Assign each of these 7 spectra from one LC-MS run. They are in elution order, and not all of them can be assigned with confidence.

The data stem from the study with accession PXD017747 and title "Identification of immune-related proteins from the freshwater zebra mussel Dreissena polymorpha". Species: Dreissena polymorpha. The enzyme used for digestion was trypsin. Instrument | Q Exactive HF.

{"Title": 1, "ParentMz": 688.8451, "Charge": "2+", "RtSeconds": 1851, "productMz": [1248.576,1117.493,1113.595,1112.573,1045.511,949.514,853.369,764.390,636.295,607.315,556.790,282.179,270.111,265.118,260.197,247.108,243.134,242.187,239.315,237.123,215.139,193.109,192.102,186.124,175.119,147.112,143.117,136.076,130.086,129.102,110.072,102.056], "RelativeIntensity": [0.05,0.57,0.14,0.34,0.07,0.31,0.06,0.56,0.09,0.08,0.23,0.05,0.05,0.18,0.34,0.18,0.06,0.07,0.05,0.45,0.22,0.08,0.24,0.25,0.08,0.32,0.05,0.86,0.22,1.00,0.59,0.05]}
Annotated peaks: 147.11 -> y1 +K; 260.20 -> y2 +L; 764.39 -> y7; 949.51 -> y9 +GK; 1112.57 -> y10 +Y; 556.79 -> y10++; 607.32 -> y11++ +T; 265.12 -> b2 +YT; 1117.49 -> b10; 129.10 -> y1-H2O; 130.09 -> y1-NH3; 242.19 -> y2-H2O; 247.11 -> b2-H2O; 237.12 -> a2; 186.12 -> internal GK; 136.08 -> imm. Y
First choice: YTYGKPVNGDLK plus a sodium ion in place of a proton (+21.982 Da), site not determined
Assignment confidence: 0.90

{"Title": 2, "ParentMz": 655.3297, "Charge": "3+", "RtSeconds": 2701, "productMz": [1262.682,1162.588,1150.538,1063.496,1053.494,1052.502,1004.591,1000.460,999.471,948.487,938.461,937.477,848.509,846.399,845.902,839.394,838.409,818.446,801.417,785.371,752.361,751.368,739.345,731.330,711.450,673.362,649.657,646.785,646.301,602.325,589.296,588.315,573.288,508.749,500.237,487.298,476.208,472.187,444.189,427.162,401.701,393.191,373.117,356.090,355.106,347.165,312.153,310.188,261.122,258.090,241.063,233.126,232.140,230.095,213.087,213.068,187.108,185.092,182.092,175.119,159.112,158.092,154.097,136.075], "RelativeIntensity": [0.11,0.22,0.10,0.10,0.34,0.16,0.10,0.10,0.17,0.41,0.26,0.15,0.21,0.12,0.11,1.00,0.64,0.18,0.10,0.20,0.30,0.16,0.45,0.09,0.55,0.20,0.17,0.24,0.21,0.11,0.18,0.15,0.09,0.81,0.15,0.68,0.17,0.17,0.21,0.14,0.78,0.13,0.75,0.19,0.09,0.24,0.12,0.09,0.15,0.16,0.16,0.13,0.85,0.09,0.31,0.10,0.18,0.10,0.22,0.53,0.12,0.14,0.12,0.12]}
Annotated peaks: 175.12 -> y1 +R; 487.30 -> y5; 602.33 -> y6 +D; 673.36 -> y7 +A; 801.42 -> y8 +Q; 948.49 -> y9 +F; 1162.59 -> y11 +VD; 401.70 -> b6++; 508.75 -> b8++ +VD; 739.35 -> b12++; 845.90 -> b15++ +VGG; 158.09 -> y1-NH3; 573.29 -> b4-NH3; 785.37 -> b6-NH3; 393.19 -> b6-NH3++; 999.47 -> b8-NH3; 500.24 -> b8-NH3++; 649.66 -> precursor-NH3+++; 312.15 -> internal PDV; 136.08 -> imm. Y; 846.40 -> b15++ isotope
First choice: RYNRPDVDFQADVGGVR
Assignment confidence: 0.75
Lower-ranked matches: something else (0.25)

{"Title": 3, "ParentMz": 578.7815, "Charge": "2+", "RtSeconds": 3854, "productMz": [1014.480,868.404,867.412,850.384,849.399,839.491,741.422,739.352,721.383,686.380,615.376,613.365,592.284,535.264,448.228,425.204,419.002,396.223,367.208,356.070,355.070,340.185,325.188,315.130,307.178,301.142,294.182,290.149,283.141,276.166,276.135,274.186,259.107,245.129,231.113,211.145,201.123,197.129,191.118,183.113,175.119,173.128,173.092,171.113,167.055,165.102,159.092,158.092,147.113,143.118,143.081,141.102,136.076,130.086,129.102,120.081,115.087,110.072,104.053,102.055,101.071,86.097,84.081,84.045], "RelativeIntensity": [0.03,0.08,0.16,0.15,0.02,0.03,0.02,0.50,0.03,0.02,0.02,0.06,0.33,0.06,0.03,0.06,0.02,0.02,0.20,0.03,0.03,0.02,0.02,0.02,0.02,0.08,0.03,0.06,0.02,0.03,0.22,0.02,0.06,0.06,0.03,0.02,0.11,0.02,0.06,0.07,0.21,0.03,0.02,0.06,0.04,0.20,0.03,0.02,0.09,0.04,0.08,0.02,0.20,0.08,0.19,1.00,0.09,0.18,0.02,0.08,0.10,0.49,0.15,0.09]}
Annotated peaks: 175.12 -> y1 +R; 448.23 -> y3 +SW; 535.26 -> y4 +S; 592.28 -> y5 +G; 739.35 -> y6 +F; 867.41 -> y7 +Q; 1014.48 -> y8 +F; 143.08 -> b2 +AA; 290.15 -> b3 +F; 158.09 -> y1-NH3; 849.40 -> y7-H2O; 850.38 -> y7-NH3; 425.20 -> y7-H2O++; 115.09 -> a2; 276.14 -> internal FQ; 84.05 -> imm. Q-NH3; 101.07 -> imm. Q; 120.08 -> imm. F; 159.09 -> imm. W
First choice: AAFQFGSSWR
Assignment confidence: 0.75
Lower-ranked matches: something else (0.25)

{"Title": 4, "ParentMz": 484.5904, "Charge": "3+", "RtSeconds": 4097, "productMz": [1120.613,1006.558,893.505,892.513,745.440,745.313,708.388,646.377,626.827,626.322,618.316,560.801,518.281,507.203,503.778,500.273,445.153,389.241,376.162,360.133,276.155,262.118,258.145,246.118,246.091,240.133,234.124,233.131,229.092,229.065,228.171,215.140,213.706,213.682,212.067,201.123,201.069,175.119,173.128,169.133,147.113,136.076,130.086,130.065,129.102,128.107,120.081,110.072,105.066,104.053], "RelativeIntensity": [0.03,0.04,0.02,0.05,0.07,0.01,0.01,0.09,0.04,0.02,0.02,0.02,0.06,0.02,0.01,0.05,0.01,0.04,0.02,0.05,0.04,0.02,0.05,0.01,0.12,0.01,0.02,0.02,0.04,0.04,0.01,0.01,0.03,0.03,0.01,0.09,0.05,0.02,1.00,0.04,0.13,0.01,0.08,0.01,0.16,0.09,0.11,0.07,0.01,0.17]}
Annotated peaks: -
First choice: unassigned

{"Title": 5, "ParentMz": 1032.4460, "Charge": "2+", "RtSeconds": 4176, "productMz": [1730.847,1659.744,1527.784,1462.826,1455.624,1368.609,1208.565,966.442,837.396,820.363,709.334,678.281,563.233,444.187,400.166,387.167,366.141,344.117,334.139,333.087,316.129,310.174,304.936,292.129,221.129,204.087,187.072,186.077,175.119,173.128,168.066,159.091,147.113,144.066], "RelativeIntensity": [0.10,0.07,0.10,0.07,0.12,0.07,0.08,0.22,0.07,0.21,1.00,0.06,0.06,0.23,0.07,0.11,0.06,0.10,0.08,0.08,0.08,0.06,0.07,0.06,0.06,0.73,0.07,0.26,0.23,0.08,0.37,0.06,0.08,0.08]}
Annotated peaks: 147.11 -> y1 +K; 310.17 -> y2 +Y; 709.33 -> y5 +PC[Propionamide]Q; 837.40 -> y6 +Q; 966.44 -> y7 +E; 1208.57 -> y9 +EI; 1368.61 -> y10 +C[Carbamidomethyl]; 1455.62 -> y11 +S; 1659.74 -> y13 +GF; 187.07 -> b2 +EG; 334.14 -> b3 +F; 820.36 -> y6-NH3; 316.13 -> b3-H2O; 387.17 -> b4-H2O; 444.19 -> b5-H2O; 678.28 -> b7-H2O; 292.13 -> internal QY; 400.17 -> internal QPC[Propionamide]; 563.23 -> internal PC[Propionamide]QY
First choice: EGFAGFSC[Carbamidomethyl]EIEQPC[Propionamide]QYK
Assignment confidence: 0.70
Lower-ranked matches: something else (0.30)

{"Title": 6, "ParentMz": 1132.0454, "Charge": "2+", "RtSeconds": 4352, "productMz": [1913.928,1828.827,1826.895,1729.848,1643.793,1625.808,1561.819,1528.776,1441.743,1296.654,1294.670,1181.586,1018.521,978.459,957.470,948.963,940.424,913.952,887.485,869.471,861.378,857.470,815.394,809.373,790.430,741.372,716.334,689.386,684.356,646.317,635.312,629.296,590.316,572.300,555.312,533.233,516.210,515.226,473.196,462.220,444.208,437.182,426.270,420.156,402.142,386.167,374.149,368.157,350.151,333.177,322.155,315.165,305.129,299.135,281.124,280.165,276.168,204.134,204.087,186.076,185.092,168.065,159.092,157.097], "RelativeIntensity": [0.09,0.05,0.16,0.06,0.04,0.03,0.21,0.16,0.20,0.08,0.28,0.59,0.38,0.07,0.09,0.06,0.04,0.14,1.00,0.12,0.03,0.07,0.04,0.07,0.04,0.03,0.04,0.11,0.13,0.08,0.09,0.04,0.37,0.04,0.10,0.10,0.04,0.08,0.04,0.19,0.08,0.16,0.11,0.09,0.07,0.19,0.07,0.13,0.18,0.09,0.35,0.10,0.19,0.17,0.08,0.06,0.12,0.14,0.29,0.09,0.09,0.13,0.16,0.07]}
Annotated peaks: 204.13 -> y2 +GK; 333.18 -> y3 +E; 462.22 -> y4 +E; 590.32 -> y5 +K; 689.39 -> y6 +V; 790.43 -> y7 +T; 887.49 -> y8 +P; 1018.52 -> y9 +M; 1181.59 -> y10 +Y; 1294.67 -> y11 +I; 1441.74 -> y12 +F; 1528.78 -> y13 +S; 1729.85 -> y15 +SN; 1826.90 -> y16 +P; 913.95 -> y16++; 1913.93 -> y17 +S; 957.47 -> y17++; 350.15 -> b2 +WY; 437.18 -> b3 +S; 315.17 -> y3-H2O; 444.21 -> y4-H2O; 572.30 -> y5-H2O; 869.47 -> y8-H2O; 1625.81 -> y14-NH3; 948.96 -> y17-NH3++; 322.16 -> a2; 157.10 -> internal SP-CO; 185.09 -> internal SP; 281.12 -> internal PSN-H2O; 299.14 -> internal PSN; 386.17 -> internal SPSN; 426.27 -> internal PTVK; 533.23 -> internal PSNSF; 555.31 -> internal PTVKE; 646.32 -> internal PSNSFI; 684.36 -> internal PTVKEE; 159.09 -> imm. W
First choice: WYSPSNSFIYMPTVKEEGK
Assignment confidence: 0.75
Lower-ranked matches: something else (0.25)

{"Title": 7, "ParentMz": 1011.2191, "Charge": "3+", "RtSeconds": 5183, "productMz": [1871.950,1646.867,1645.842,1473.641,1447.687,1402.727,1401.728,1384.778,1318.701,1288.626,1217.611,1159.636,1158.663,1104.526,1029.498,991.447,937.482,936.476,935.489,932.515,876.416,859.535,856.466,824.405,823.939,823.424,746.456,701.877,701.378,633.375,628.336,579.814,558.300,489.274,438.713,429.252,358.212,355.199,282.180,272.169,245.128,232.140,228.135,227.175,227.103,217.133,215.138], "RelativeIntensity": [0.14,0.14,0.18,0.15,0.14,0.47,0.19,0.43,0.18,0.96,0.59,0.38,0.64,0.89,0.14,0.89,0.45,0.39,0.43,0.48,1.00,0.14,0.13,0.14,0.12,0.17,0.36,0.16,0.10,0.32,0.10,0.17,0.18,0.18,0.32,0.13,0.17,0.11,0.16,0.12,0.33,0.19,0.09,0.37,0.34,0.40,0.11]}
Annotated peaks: 232.14 -> y2 +GR; 489.27 -> y4 +KE; 876.42 -> y8; 438.71 -> y8++; 991.45 -> y9 +D; 1104.53 -> y10 +L; 1217.61 -> y11 +L; 1288.63 -> y12 +A; 1401.73 -> y13 +I; 701.38 -> y13++; 1645.84 -> y15 +PF; 823.42 -> y15++; 1871.95 -> y17 +PE; 936.48 -> y17++; 1029.50 -> y19++ +GE; 227.18 -> b2 +II; 746.46 -> b7; 859.54 -> b8 +L; 1384.78 -> b13; 215.14 -> internal LT; 217.13 -> internal PF-CO; 227.10 -> internal EP; 245.13 -> internal PF; 282.18 -> internal IPA; 358.21 -> internal PFI; 429.25 -> internal PFIA; 633.38 -> internal PALTHL; 701.88 -> y13++ isotope; 1402.73 -> y13 isotope
First choice: IIPALTHLLGEPEPFIALLDGNTDKEGR with an M+2 precursor
Assignment confidence: 0.99
Molecular formula: C137H221N35O42; Theoretical neutral mass: 3028.6233 Da; Share of listed intensity explained: 71%; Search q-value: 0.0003